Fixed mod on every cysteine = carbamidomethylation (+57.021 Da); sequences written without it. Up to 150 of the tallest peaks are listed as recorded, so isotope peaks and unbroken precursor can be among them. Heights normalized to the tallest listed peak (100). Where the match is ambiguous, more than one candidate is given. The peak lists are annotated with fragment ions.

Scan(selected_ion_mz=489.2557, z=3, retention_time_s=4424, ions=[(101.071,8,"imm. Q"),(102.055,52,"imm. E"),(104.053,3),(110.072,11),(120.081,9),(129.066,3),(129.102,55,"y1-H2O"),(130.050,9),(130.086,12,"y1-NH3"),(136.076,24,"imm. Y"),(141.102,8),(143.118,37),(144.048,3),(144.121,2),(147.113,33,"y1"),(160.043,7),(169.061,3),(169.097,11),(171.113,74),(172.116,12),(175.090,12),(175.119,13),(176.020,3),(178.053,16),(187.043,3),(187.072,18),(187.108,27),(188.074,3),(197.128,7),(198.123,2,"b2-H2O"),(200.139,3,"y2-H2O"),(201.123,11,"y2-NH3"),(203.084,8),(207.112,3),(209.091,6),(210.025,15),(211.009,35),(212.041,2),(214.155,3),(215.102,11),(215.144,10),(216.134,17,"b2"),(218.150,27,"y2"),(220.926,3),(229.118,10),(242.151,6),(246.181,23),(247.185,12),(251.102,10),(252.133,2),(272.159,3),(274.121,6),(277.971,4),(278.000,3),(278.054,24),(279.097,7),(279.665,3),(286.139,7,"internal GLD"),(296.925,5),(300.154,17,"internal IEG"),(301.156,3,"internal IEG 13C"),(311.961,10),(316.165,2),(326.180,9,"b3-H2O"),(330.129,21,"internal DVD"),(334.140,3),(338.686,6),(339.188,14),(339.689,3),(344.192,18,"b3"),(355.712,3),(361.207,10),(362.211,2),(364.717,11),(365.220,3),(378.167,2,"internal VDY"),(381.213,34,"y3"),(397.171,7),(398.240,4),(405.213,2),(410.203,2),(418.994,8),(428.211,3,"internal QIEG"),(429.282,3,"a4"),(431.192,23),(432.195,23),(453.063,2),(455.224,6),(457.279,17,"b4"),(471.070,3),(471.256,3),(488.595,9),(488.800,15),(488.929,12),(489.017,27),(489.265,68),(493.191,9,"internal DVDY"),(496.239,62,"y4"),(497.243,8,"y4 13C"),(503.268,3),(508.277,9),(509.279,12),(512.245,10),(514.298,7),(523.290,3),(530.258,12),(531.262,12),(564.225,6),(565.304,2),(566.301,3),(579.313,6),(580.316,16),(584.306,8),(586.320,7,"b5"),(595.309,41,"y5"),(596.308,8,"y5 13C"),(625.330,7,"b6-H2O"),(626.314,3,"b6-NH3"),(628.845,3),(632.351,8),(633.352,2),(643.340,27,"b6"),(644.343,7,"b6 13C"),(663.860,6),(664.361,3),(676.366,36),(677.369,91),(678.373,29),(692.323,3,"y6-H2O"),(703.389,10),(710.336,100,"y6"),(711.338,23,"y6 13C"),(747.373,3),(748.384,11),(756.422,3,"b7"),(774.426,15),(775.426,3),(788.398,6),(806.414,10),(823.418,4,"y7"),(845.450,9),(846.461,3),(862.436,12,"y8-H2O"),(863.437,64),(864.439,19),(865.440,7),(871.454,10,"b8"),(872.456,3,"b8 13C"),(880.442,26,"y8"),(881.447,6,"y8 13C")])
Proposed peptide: SKQIEGLDVDYAK
Certainty: 99%
Other contenders: none in contention
Modifications: none; Matched intensity: 38%; Bonds covered: 11 of 12; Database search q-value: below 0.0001; Residues the ladder does not order: S1-K2

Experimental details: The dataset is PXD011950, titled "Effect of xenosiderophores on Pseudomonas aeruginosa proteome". Taxon: Pseudomonas aeruginosa PAO1. Proteins were digested with trypsin. Tandem mass spectra were obtained on Q Exactive.